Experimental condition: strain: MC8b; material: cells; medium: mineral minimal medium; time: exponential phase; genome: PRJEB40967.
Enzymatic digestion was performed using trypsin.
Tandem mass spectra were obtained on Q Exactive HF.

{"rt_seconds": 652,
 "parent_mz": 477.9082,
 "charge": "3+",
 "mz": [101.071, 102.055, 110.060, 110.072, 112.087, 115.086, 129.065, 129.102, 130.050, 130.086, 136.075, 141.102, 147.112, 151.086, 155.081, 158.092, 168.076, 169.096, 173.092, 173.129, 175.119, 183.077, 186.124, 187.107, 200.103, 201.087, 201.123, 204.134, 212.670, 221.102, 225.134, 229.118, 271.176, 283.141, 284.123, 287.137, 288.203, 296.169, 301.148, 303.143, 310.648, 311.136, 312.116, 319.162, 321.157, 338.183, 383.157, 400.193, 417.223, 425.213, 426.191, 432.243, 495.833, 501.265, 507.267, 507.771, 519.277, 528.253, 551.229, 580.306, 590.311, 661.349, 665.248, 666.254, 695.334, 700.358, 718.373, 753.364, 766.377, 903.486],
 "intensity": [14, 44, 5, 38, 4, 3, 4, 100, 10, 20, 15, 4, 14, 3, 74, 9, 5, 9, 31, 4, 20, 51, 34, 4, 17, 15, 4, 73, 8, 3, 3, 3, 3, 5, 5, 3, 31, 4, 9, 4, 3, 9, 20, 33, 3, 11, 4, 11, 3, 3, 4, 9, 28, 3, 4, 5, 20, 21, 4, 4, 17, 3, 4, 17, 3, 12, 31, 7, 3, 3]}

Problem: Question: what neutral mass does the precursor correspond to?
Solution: Evaluating 3 × (m/z − 1.00728) gives 1430.703 Da.

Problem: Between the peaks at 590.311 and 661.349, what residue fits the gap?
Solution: Delta = 71.038; match: alanine (A) (residue mass 71.037).

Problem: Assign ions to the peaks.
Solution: y1 at 147.112 | y2 at 204.134 | y3 at 319.162 | y4 at 432.243 | y5 at 519.277 | y6 at 590.311 | y7 at 661.349 | y8 at 718.373 | y10 at 903.486 | b2 at 201.087 | y1-H2O at 129.102 | y1-NH3 at 130.086 | y2-H2O at 186.124 | y2-NH3 at 187.107 | y3-H2O at 301.148 | y5-H2O at 501.265 | y8-H2O at 700.358 | y11-H2O++ at 507.267 | y11-NH3++ at 507.771 | b2-H2O at 183.077 | b3-H2O at 312.116 | b4-H2O at 383.157 | a1 at 102.055 | a2 at 173.092 | internal GA at 129.065 | internal SL-CO at 173.129 | internal AQ at 200.103 | internal SL at 201.123 | internal LD at 229.118 | internal GAAS at 287.137 | immonium Q at 101.071

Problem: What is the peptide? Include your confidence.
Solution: EAEAQGKGAASLDGK (0.99)

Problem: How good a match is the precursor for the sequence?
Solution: m/z calculated: 477.9073. Resulting error: +1.8 ppm.

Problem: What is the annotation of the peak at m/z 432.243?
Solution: What appears at m/z 432.243 is y4, namely the last 4 residues (LDGK), charge 1+.